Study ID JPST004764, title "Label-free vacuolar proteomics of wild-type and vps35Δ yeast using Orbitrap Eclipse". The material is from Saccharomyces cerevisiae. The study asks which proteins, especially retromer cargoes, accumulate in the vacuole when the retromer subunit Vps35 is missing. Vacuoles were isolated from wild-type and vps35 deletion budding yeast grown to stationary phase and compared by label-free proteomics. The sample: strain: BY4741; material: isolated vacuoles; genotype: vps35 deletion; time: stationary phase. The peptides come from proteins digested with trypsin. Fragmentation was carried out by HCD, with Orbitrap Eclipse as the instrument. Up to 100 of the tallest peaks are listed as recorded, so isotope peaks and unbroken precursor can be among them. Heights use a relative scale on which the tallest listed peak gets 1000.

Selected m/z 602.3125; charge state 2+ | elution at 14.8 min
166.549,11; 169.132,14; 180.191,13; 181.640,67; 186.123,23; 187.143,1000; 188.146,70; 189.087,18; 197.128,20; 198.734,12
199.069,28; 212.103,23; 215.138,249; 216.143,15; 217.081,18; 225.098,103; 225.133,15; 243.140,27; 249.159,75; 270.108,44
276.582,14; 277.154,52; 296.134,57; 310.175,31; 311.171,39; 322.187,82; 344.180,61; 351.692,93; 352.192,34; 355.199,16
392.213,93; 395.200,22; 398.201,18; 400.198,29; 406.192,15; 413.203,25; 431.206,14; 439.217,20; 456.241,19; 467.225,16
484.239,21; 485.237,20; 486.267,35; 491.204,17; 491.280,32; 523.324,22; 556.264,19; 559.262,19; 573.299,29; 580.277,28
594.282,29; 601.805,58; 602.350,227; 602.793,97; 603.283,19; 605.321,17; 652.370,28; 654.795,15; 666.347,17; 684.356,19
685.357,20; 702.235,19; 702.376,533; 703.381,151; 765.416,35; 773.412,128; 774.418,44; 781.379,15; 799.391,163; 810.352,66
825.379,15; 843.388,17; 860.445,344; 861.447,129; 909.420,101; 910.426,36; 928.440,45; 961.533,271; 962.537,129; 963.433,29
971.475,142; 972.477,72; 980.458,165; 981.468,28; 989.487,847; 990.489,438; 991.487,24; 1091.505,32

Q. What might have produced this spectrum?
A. TIESAPNVSSAK, 0.99

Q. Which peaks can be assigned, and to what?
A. 187.143 a2, 188.146 a2 iso1, 189.087 int. ES-CO, 197.128 b2-H2O, 199.069 int. ES-H2O, 212.103 int. PN, 215.138 b2, 216.143 b2 iso1, 217.081 int. ES, 311.171 int. PNV, 344.180 b3, 351.692 y7++, 352.192 y7++ iso1, 392.213 y4, 398.201 int. PNVS, 413.203 b4-H2O, 484.239 b5-H2O, 485.237 int. PNVSS, 491.280 y5, 605.321 y6, 702.376 y7, 703.381 y7 iso1, 773.412 y8, 774.418 y8 iso1, 860.445 y9, 861.447 y9 iso1, 971.475 y10-H2O, 972.477 y10-H2O iso1, 989.487 y10, 990.489 y10 iso1, 991.487 y10 iso2

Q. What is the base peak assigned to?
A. Ion: a2. m/z: 187.143. Corresponds to the first 2 residues (TI), charge 1+, minus CO.